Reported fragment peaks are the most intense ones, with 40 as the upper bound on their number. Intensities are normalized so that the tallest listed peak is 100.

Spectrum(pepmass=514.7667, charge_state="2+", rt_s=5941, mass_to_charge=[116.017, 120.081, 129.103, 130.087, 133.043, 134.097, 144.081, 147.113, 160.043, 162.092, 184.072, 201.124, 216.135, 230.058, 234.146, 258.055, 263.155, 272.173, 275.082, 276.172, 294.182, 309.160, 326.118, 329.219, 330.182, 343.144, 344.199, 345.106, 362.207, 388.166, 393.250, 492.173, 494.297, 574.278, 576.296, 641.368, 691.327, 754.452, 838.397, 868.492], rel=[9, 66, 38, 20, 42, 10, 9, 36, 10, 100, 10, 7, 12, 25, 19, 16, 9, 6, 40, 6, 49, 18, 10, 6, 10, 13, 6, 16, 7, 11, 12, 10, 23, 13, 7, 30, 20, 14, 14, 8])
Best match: C[Carbamidomethyl]NIFTVFK
How sure: 99%
Chemical formula: C48H73N11O12S
Monoisotopic mass: 1027.5161 Da
Explained intensity: 55%
Bonds covered: 7 of 7
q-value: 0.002
Precursor neutral mass: 1027.519 Da
Stretches of unproven order: none
Peak annotations: 147.113 y1 | 294.182 y2 | 393.250 y3 | 494.297 y4 | 641.368 y5 | 754.452 y6 | 868.492 y7 | 275.082 b2 | 388.166 b3 | 129.103 y1-H2O | 130.087 y1-NH3 | 276.172 y2-H2O | 258.055 b2-NH3 | 133.043 a1 | 201.124 int(TV) | 344.199 int(IFT-H2O) | 362.207 int(IFT) | 120.081 F immonium

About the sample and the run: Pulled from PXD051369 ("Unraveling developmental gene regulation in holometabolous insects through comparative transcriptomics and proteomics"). Sample species: Bombyx mori. Sample details: material: whole animal; time: pupa, day 3 post-pupation; stage: pupa. Enzyme used for proteolysis: trypsin. The instrument was Orbitrap Exploris 480, and the fragmentation method was HCD.